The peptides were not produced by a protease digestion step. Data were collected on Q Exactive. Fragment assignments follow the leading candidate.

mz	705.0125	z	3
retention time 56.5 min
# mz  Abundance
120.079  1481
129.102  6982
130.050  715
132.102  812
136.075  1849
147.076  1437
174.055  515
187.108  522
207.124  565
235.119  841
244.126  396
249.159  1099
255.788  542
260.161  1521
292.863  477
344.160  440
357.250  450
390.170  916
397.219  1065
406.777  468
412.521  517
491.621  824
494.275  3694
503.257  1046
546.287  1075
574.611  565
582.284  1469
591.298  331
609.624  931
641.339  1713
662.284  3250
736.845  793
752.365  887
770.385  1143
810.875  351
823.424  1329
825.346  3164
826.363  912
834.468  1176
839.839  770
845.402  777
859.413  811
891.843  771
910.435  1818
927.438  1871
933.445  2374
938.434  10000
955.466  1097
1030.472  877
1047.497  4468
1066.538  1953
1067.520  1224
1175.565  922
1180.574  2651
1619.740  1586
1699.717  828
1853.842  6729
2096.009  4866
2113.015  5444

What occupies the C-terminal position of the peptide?
Q, that is, glutamine.

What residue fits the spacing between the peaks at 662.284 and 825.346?
The distance between the peaks is 163.062, which fits the residue mass of tyrosine (Y), 163.063.

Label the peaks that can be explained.
b8+ = 938.434, b15+ = 1853.842, precursor+ = 2113.015, y8+ = 1047.497, y4+ = 494.275, b6+ = 662.284, b7+ = 825.346, b10+ = 1180.574, y7+ = 933.445, b9+ = 1066.538, b15++ = 927.438, Y immonium = 136.075, a8+ = 910.435, y5+ = 641.339, b13+ = 1619.740, y2+ = 260.161, F immonium = 120.079, b10-NH3++ = 582.284, y1+ = 147.076, y6+ = 770.385, y3+ = 397.219, y9+ = 1175.565, y6-H2O+ = 752.365, y8-NH3+ = 1030.472, internal PH = 235.119, b12++ = 736.845, y1-NH3+ = 130.050, internal PH-CO = 207.124, y13-NH3++ = 810.875

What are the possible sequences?
1. DGFRADYLKNYEFPHLQ 99%

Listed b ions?
b6, b7, b8, b9, b10, b12, b13 and b15.

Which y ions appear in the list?
y1, y2, y3, y4, y5, y6, y7, y8 and y9.

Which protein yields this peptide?
Bis(5'-adenosyl)-triphosphatase ENPP4 (ENPP4, Q9Y6X5), residues 34 to 50.

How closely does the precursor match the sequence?
Error in ppm: +4.3 (calculated m/z 705.0094).